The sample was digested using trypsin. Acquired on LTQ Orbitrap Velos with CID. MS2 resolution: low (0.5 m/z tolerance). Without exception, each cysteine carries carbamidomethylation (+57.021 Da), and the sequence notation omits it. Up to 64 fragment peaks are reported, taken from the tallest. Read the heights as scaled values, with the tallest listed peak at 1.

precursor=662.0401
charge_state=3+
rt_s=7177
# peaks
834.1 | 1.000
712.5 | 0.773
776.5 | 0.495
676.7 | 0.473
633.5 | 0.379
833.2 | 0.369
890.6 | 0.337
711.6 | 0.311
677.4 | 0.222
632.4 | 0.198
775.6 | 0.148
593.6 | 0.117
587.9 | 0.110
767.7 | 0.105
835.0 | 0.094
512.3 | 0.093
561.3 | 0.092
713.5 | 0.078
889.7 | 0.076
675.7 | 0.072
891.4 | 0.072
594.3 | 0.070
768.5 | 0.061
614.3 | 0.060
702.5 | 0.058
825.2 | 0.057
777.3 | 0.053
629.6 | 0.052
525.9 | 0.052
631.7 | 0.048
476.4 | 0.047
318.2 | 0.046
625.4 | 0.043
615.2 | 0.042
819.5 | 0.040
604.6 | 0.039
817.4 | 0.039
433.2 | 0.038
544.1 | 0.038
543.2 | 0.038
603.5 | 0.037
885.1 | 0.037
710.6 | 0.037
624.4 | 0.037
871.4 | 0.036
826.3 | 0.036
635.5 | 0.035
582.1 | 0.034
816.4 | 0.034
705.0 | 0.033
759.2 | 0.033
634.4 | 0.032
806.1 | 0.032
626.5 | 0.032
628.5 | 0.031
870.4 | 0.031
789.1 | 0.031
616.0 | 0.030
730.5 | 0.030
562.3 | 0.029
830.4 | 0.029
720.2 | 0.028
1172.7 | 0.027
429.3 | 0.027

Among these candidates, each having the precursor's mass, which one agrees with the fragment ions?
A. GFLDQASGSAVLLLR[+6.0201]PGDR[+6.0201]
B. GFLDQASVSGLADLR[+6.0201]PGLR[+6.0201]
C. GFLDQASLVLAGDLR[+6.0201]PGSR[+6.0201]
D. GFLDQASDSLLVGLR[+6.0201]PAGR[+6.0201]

A: GFLDQASGSAVLLLR[+6.0201]PGDR[+6.0201]. Counting the matched b and y ions gives 15 for A, 13 for B, 12 for C and 10 for D.

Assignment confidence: 99%
Marked peaks: {"834.1": "y16++", "712.5": "y14++", "776.5": "b8 or y15++", "676.7": "y13++", "633.5": "y12++", "890.6": "y17++", "632.4": "b6", "767.7": "y15-H2O++ or b15++", "512.3": "y15-H2O+++", "561.3": "b5", "525.9": "y9++", "318.2": "b3", "562.3": "b5 13C"}